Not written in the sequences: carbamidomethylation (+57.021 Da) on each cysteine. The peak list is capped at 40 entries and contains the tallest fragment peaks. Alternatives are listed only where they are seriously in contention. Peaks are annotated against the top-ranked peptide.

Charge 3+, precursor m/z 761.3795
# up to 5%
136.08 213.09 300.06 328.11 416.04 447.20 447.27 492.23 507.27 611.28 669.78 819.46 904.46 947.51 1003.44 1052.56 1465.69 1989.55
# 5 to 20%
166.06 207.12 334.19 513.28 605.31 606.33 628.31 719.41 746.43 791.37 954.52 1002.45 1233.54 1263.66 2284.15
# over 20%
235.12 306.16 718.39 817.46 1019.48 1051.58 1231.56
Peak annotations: {"y2 +MR": 306.16, "y4 +AD": 492.23, "y5 +L": 605.31, "y6 +L": 718.39, "y7 +V": 817.46, "y8 +H": 954.52, "y9 +P": 1051.58, "y11 +PD": 1263.66, "b4": 513.28, "b5 +D": 628.31, "b6 +Y": 791.37, "b7 +L": 904.46, "b8 +D": 1019.48, "b10 +PD": 1231.56, "b12 +PH": 1465.69, "b5-NH3": 611.28, "b8-NH3": 1002.45, "internal-PH-CO": 207.12, "internal-DP": 213.09, "internal-PH": 235.12, "internal-DPD": 328.11, "internal-PHV": 334.19, "internal-PDPH": 447.20, "internal-PHVL": 447.27, "imm. Y": 136.08}
What it could be:
- RQIDDYLDPDPHVLLADMR (prob. 99%)
Modified residues: none
Chemical formula: C99H156N28O32S
Calculated mass: 2281.1161 Da
Precursor error: +0.2 ppm
Explained intensity: 86%

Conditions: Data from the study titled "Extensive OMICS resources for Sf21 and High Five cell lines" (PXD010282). Organisms in this study: Spodoptera frugiperda and Trichoplusia ni. The protease used was trypsin. Fragments with a clear isotope pattern were recalculated as singly charged ions.